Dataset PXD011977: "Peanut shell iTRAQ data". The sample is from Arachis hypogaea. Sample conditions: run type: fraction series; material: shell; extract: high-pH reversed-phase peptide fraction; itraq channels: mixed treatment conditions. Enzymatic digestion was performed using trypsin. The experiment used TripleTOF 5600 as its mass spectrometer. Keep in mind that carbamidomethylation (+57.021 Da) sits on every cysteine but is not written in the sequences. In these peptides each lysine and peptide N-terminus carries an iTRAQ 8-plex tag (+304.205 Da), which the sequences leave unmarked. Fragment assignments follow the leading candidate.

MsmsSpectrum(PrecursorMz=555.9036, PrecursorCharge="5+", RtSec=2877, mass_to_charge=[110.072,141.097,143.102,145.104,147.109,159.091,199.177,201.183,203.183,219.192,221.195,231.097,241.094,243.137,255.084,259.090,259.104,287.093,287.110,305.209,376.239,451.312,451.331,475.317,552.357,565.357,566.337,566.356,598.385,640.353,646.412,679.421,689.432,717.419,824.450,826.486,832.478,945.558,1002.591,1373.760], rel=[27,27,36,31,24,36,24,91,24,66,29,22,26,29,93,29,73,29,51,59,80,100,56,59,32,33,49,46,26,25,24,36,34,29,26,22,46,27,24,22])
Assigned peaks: 451.312: y1; 552.357: y2; 689.432: y3; 1002.591: y6; 1373.760: y9; 475.317: b2; 717.419: b4; 110.072: Imm-H
Match: AVNQTEAVDVAEEILEAHTK (high, 90%)
Mods: only the fixed ones | Formula: C106[13C]14H199N31[15N]2O41 | Precursor error: -3.4 ppm | Share of listed intensity explained: 20% | Backbone bonds with an ion: 7 of 19 | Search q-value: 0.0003